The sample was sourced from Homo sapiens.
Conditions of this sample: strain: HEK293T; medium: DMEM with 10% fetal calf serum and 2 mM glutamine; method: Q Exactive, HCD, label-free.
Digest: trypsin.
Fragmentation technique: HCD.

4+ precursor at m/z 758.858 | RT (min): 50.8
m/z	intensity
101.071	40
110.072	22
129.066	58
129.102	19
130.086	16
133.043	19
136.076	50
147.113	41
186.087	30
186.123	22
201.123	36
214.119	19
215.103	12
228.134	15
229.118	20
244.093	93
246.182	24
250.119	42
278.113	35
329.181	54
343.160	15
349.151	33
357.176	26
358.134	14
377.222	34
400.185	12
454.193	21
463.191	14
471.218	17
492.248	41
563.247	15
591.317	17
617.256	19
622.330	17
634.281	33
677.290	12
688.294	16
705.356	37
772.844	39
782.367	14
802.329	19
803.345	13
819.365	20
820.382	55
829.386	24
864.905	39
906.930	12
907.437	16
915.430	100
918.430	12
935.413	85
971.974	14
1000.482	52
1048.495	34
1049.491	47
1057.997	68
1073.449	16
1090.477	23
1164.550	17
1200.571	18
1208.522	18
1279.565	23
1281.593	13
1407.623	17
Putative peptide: GADINYANVDGLTALHQAC[Carbamidomethyl]IDDNVDMVK
Posterior probability: 0.99
Chemical formula: C127H202N36O46S2 | Calculated monoisotopic mass: 3031.4015 Da | Share of listed intensity explained: 90% | Bond coverage: 25 of 27 | Protein: Protein phosphatase 1 regulatory subunit 12A (PPP1R12A, O14974) | Neutral mass: 3031.403 Da | Order not fixed by the main ion series: G1-A2, A7-N8
Labelled peaks: 101.071: a2+ | 110.072: immonium H | 129.066: b2+ | 129.102: y1-H2O+ | 130.086: y1-NH3+ | 133.043: immonium C(cam) | 136.076: immonium Y | 147.113: y1+ | 186.087: int(AN) | 186.123: int(NV-CO) | 201.123: int(DI-CO) | 214.119: int(NV) | 215.103: int(VD) | 228.134: int(IN) | 229.118: int(DI) | 244.093: b3+ | 246.182: y2+ | 250.119: int(NY-CO) | 278.113: int(NY) | 329.181: a4+ | 343.160: int(DIN) | 349.151: int(NYA) | 357.176: b4+ | 377.222: y3+ | 400.185: int(ANVD) | 454.193: b5-NH3+ | 463.191: int(NYAN) | 471.218: b5+ | 492.248: y4+ | 591.317: y5+ | 617.256: b6-NH3+ | 634.281: b6+ | 688.294: b7-NH3+ | 705.356: y6+ | 772.844: y13++ | 802.329: b8-NH3+ | 819.365: b8+ | 820.382: y7+ | 829.386: y14++ | 864.905: y15++ | 915.430: y16++ | 918.430: b9+ | 935.413: y8+ | 971.974: y17++ | 1000.482: y18++ | 1048.495: y9+ | 1057.997: y19++ | 1073.449: b11-NH3+ | 1090.477: b11+ | 1208.522: y10+ | 1279.565: y11+ | 1281.593: y23++ | 1407.623: y12+